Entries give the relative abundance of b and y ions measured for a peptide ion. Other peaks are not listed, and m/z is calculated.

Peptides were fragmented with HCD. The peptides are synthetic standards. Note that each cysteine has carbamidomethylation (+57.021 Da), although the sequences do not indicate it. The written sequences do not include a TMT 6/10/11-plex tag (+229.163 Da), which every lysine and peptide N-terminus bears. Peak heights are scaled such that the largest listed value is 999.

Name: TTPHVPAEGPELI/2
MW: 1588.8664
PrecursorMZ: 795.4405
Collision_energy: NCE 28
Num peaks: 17
132.102 20 y_1
245.186 50 y_2
331.218 50 b_1
431.753 60 b_6 2+
432.266 290 b_2
467.271 110 b_7 2+
471.281 100 y_4
528.303 40 y_5
529.318 30 b_3
531.793 160 b_8 2+
560.303 130 b_9 2+
608.830 40 b_10 2+
657.345 20 y_6
666.377 839 b_4
673.351 450 b_11 2+
729.893 110 b_12 2+
765.446 999 b_5

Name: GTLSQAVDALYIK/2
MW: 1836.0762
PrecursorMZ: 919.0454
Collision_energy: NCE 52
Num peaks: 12
287.192 699 b_1
376.276 430 y_1
388.239 999 b_2
489.360 100 y_2
501.323 430 b_3
588.355 350 b_4
652.423 40 y_3
716.414 340 b_5
787.451 160 b_6
886.520 40 b_7
1001.547 160 b_8
1072.584 20 b_9

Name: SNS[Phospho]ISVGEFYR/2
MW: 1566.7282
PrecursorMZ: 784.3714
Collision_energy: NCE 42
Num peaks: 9
175.119 999 y_1
317.202 450 b_1
338.182 190 y_2
431.245 290 b_2
485.251 539 y_3
671.315 250 y_5
770.383 110 y_6
857.415 300 y_7
970.499 220 y_8

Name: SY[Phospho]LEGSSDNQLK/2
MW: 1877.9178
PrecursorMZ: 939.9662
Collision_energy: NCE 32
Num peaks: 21
317.202 270 b_1
376.276 999 y_1
489.360 320 y_2
560.232 190 b_2
617.418 130 y_3
673.316 220 b_3
731.461 709 y_4
802.359 400 b_4
846.488 70 y_5
859.380 110 b_5
933.520 140 y_6
946.412 50 b_6
1020.552 90 y_7
1077.574 310 y_8
1148.471 410 b_8
1206.616 140 y_9
1262.514 90 b_9
1319.700 60 y_10
1390.573 90 b_10
1503.657 110 b_11
1562.730 20 y_11

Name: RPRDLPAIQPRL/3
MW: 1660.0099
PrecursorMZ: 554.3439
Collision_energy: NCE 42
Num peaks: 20
132.102 94 y_1
288.203 47 y_2
320.216 328 b_3 2+
377.730 562 b_4 2+
385.256 219 y_3
397.748 78 y_7 2+
434.272 172 b_5 2+
482.798 62 b_6 2+
513.314 250 y_4
518.317 624 b_7 2+
574.859 343 b_8 2+
626.398 156 y_5
638.380 172 y_11 2+
638.888 453 b_9 2+
687.414 250 b_10 2+
697.436 281 y_6
754.452 109 b_4
794.488 999 y_7
907.572 421 y_8
1022.599 109 y_9

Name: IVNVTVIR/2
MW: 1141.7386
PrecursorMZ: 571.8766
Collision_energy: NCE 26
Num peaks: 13
175.119 999 y_1
288.203 60 y_2
343.254 609 b_1
442.323 230 b_2
488.319 70 y_4
556.366 110 b_3
587.388 60 y_5
655.434 170 b_4
701.430 180 y_6
756.482 340 b_5
800.499 739 y_7
855.550 629 b_6
968.634 629 b_7

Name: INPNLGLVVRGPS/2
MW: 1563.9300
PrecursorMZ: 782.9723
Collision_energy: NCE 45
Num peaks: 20
203.103 300 y_2
260.124 180 y_3
343.254 999 b_1
416.225 170 y_4
457.297 949 b_2
515.294 120 y_5
554.350 80 b_3
614.362 110 y_6
653.414 40 b_10 2+
668.393 440 b_4
727.446 40 y_7
781.477 140 b_5
784.468 200 y_8
838.498 559 b_6
897.552 120 y_9
951.582 210 b_7
1011.595 50 y_10
1050.651 50 b_8
1108.647 280 y_11
1222.690 150 y_12

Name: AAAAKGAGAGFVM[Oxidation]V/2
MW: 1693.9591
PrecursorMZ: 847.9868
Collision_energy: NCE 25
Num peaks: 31
265.122 170 y_2
301.207 70 b_1
364.190 100 y_3
372.244 60 b_2
443.282 60 b_3
500.321 50 b_7 2+
511.258 10 y_4
514.319 50 b_4
528.832 40 b_8 2+
564.351 110 b_9 2+
568.280 30 y_5
592.861 60 b_10 2+
639.317 10 y_6
666.395 360 b_11 2+
696.339 50 y_7
697.887 10 y_13 2+
715.930 999 b_12 2+
789.447 609 b_13 2+
824.397 50 y_9
871.577 90 b_5
928.598 20 b_6
999.635 80 b_7
1056.657 20 b_8
1127.694 50 b_9
1181.655 10 y_10
1184.715 20 b_10
1252.692 30 y_11
1323.729 20 y_12
1331.784 50 b_11
1394.766 20 y_13
1430.852 40 b_12

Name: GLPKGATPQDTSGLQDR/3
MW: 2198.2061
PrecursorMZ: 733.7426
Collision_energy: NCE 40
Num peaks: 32
175.119 869 y_1
287.192 569 b_1
290.146 90 y_2
400.276 639 b_2
418.204 60 y_3
427.797 80 b_4 2+
456.308 150 b_5 2+
491.826 380 b_6 2+
531.289 40 y_4
542.350 559 b_7 2+
558.768 40 y_10 2+
588.310 110 y_5
654.906 120 b_9 2+
675.342 160 y_6
712.419 410 b_10 2+
762.943 70 b_11 2+
776.390 999 y_7
806.459 70 b_12 2+
834.970 150 b_13 2+
851.950 40 y_14 2+
891.417 230 y_8
900.476 370 y_15 2+
911.608 70 b_5
957.018 30 y_16 2+
982.645 80 b_6
1013.055 140 b_16 2+
1019.475 140 y_9
1083.693 80 b_7
1116.528 689 y_10
1217.576 130 y_11
1288.613 60 y_12
1345.634 140 y_13